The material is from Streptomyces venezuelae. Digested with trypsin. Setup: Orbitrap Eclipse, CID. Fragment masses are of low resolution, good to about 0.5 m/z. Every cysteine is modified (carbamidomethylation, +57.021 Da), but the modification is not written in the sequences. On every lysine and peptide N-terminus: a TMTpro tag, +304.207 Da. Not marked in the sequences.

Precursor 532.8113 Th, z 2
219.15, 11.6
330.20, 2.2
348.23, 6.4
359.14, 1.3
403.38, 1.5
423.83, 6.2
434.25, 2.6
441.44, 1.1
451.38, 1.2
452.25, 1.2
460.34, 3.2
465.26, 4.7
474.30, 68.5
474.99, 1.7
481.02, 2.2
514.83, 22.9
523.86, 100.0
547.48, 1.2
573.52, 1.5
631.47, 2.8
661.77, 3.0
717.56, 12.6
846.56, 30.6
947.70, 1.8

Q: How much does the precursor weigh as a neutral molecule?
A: 1063.608 Da, from (m/z − 1.00728) × 2.

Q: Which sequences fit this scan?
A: ELGIETV [confident, 99%]

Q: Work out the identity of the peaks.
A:
219.15 → y2
330.20 → y3-H2O
348.23 → y3
434.25 → b1
523.86 → precursor-H2O^2
631.47 → y6
717.56 → b4
846.56 → b5
947.70 → b6

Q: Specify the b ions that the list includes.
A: b1, b4, b5 and b6.